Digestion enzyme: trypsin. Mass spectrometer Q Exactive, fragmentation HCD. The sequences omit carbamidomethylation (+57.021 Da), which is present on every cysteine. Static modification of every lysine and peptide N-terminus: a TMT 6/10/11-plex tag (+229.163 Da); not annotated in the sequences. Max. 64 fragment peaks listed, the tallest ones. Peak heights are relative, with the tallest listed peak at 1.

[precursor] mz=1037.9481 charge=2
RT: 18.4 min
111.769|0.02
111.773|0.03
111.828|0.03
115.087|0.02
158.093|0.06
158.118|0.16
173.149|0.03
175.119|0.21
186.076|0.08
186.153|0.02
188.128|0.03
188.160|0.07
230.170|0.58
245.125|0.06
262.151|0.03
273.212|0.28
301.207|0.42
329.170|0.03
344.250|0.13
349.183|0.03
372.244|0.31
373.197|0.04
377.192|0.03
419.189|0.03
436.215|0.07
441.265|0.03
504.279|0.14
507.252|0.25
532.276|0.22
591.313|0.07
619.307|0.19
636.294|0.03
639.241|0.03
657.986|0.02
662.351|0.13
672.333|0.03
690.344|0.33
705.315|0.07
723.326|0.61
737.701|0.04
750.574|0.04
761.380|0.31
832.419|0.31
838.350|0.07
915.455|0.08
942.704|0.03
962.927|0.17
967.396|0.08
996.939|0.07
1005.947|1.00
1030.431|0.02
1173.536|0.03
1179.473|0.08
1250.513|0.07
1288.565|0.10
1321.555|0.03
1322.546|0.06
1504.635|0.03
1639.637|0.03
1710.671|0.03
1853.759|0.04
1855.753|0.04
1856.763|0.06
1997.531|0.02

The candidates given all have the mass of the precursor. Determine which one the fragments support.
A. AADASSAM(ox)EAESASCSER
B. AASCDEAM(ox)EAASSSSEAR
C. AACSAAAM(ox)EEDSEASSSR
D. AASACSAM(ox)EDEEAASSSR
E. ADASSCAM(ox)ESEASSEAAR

AACSAAAM(ox)EEDSEASSSR, listed as C. b and y ions matched in the spectrum: 3 for A, 6 for B, 16 for C, 8 for D and 2 for E.

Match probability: 0.99
Annotated peaks: p-CH4SO++ 1005.95; y7+ 723.33; intact tag 230.17; b1+ 301.21; b5+ 690.34; b7+ 832.42; b2+ 372.24; b6+ 761.38; a1+ 273.21; y5+ 507.25; b3+ 532.28; y1+ 175.12; b4+ 619.31; a3+ 504.28; a5+ 662.35; a2+ 344.25; b11-CH4SO+ 1288.57; y9+ 967.40; b8-CH4SO+ 915.46; y11-CH4SO+ 1179.47; y12-CH4SO+ 1250.51; y8+ 838.35; a4+ 591.31; y7-H2O+ 705.32; y4+ 436.22; y1-NH3+ 158.09; y2-NH3+ 245.13; y2+ 262.15; b5-H2O+ 672.33; y4-NH3+ 419.19; y6+ 636.29; b13-CH4SO+ 1504.64; y13-CH4SO+ 1321.56; y3+ 349.18; b10-CH4SO+ 1173.54